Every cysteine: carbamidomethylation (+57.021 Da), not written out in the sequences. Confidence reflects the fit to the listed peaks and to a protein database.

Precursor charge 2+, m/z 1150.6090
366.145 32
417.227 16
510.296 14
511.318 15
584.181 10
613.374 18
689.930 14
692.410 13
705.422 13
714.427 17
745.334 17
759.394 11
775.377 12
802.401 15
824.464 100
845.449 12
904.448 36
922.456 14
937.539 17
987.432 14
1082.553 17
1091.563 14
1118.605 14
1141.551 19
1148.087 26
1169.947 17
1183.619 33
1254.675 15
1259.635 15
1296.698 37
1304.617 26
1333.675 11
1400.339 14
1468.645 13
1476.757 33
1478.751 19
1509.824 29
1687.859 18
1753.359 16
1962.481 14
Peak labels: y5 (613.374), y7 +PN (824.464), y8 +I (937.539), y10 +DM (1183.619), y11 +I (1296.698), y13 +NV (1509.824), b13 (1476.757), b15 +PN (1687.859)
Best match: VLFVCTANVIDMIPNPLLDR (prob. 0.90)
Monoisotopic mass: 2299.2068 Da
Mass error: -1.5 ppm
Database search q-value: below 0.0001

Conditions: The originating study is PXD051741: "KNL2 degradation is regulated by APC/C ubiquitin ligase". The sample material stems from Arabidopsis thaliana. The sample: extract: IgG bead affinity purification, in-gel tryptic digest. Digestion protease: trypsin. Which instrument? maXis.